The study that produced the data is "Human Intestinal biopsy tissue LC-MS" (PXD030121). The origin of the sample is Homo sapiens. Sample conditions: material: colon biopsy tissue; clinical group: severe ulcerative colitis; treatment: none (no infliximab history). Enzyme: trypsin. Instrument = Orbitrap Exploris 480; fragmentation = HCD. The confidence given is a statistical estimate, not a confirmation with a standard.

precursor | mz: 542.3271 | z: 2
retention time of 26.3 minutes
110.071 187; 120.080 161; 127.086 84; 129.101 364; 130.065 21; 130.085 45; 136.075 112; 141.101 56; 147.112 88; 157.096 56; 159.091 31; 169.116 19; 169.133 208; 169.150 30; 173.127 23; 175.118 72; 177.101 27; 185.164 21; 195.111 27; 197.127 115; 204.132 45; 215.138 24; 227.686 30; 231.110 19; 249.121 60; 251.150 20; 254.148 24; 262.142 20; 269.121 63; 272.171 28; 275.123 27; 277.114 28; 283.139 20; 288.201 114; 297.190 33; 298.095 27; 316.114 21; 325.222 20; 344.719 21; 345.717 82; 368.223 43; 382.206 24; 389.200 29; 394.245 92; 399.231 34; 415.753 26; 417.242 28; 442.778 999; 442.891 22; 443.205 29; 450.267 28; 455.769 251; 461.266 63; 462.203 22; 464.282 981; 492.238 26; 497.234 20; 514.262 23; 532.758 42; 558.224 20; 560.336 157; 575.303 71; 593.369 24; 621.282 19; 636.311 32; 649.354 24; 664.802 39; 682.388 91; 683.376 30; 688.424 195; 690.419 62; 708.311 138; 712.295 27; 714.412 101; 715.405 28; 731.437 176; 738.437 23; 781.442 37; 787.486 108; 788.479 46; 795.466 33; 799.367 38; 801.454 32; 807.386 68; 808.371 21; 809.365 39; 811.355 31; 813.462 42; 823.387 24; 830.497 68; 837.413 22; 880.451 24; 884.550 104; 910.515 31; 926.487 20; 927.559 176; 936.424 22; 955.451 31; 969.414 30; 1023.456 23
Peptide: GVPVK(carb)VTNVK (high, 90%)
Modified residues: carbamylation on K5
Calculated mass: 1082.6448 Da
Precursor error: -4.7 ppm
Share of listed intensity explained: 35%
Bonds covered: 6 of 9
Protein: Argininosuccinate synthase (ASS1, P00966)
Observed mass: 1082.640 Da
Fragment ions: 129.101 = a2, 130.085 = y1-NH3, 147.112 = y1, 157.096 = b2, 254.148 = b3, 415.753 = y7^2, 455.769 = y8-NH3^2, 461.266 = y4, 464.282 = y8^2, 560.336 = y5, 682.388 = internal PVK(carb)VTN, 714.412 = y6-NH3, 731.437 = y6, 830.497 = y7, 927.559 = y8